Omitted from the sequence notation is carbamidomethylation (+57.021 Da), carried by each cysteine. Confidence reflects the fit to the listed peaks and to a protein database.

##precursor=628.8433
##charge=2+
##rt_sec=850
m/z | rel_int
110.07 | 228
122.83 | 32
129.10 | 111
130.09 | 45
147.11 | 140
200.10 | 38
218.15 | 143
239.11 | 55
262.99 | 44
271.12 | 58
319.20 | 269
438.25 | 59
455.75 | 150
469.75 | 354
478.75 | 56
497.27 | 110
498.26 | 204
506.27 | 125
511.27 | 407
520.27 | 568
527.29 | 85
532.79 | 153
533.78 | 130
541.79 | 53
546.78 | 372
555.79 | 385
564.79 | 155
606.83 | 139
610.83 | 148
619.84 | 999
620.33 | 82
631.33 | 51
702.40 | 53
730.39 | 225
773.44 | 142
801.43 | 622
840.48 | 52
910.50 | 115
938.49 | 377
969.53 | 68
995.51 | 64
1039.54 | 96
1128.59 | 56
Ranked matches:
  MRETLVAHTAK - near certain
Modified residues: none
Calculated monoisotopic mass: 1255.6707 Da
Precursor mass error: +1.1 ppm
Explained intensity: 77%
Neutral mass: 1255.672 Da
Residues the ladder does not order: M1-R2, E3-L5
Peak labels: y1 +K at 147.11, y2 +A at 218.15, y3 +T at 319.20, y5 +AH at 527.29, y9 at 969.53, b5 at 631.33, b6 +V at 730.39, b7 +A at 801.43, b8 +H at 938.49, b8++ at 469.75, b9 +T at 1039.54, b9++ at 520.27, b10++ +A at 555.79, y1-H2O at 129.10, y1-NH3 at 130.09, y4-H2O at 438.25, b2-NH3 at 271.12, b9-H2O++ at 511.27, b10-H2O++ at 546.78, a6 at 702.40, a7 at 773.44, precursor-H2O++ at 619.84, precursor-NH3++ at 620.33, HT internal at 239.11, imm(H) at 110.07

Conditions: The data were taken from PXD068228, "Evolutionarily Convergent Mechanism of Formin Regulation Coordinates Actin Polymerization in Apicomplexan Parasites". Derived from Toxoplasma gondii ME49. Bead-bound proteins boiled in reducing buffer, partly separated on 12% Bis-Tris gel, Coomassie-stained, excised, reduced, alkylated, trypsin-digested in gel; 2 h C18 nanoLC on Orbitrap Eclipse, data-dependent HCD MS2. Sample details: strain: ME49; extract: in-gel tryptic digest. Digestion was done with trypsin. The instrument was Orbitrap Eclipse.